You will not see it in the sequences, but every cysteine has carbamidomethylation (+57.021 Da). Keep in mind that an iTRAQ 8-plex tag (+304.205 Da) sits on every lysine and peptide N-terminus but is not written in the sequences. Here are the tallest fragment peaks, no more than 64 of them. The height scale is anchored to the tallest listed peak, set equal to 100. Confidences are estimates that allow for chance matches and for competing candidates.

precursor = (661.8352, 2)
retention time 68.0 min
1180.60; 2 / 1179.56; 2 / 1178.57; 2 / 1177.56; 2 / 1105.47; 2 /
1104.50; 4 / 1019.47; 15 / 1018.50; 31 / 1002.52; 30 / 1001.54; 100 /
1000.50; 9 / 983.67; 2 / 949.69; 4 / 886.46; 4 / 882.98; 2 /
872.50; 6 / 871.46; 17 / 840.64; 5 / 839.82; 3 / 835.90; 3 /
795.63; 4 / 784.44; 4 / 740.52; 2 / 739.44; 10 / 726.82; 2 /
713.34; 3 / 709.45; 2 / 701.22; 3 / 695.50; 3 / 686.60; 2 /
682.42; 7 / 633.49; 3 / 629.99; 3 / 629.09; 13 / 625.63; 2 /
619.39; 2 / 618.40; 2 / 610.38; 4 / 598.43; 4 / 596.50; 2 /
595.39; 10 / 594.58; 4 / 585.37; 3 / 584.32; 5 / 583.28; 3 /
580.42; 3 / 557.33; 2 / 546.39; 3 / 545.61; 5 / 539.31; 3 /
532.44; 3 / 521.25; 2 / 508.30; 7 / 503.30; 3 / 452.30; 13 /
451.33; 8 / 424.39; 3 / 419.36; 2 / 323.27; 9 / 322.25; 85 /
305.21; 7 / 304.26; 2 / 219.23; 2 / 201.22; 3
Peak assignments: 322.25 = y(2), 584.32 = y(4), 713.34 = y(5), 784.44 = y(6), 871.46 = y(7), 452.30 = b(1), 539.31 = b(2), 610.38 = b(3), 739.44 = b(4), 886.46 = b(5), 1001.54 = b(6), 304.26 = y(2)-H2O, 305.21 = y(2)-NH3, 521.25 = b(2)-H2O, 424.39 = a(1), 740.52 = b(4) isotope, 872.50 = y(7) isotope, 1002.52 = b(6) isotope
What it could be: {"FSAEFDFR": 0.99}
Mods: only the fixed ones; Molecular formula: C55[13C]7H87N14[15N]O17; Bond coverage: 6 of 7; Neutral mass: 1321.656 Da; Order taken from the database: F7-R8

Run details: The biological source of the sample is Rattus rattus. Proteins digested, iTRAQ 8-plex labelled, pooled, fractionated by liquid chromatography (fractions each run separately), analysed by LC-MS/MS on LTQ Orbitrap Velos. Sample conditions: material: INS-1E insulinoma cells; strain: INS-1E. The protein sample was treated with trypsin for digestion. Acquisition details: instrument LTQ Orbitrap Velos, fragmentation CID. The fragment scans are low resolution (about ±0.5 m/z).